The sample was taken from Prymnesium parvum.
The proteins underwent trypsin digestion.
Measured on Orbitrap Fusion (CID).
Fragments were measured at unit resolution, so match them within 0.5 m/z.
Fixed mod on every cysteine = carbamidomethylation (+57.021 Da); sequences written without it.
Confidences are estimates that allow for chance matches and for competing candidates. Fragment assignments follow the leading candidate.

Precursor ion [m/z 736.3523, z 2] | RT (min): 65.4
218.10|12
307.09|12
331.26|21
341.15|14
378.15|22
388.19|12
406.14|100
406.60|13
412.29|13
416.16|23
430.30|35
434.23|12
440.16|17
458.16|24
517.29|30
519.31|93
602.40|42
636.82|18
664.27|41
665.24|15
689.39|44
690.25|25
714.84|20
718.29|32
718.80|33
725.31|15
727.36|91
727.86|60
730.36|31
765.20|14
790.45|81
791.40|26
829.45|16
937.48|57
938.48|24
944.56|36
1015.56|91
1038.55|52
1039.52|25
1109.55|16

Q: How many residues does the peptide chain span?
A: A total of 15 residues.

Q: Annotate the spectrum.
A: 218.10 [y2] | 602.40 [y6] | 689.39 [y7] | 790.45 [y8] | 937.48 [y9] | 1038.55 [y10] | 1109.55 [y11] | 434.23 [b5] | 416.16 [b5-H2O] | 517.29 [b6-H2O] | 727.36 [p-H2O++] | 690.25 [y7 M+1] | 791.40 [y8 M+1] | 938.48 [y9 M+1] | 1039.52 [y10 M+1]

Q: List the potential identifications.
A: GFGTATFTSPSEAAK, 99%

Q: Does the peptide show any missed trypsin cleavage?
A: It has none.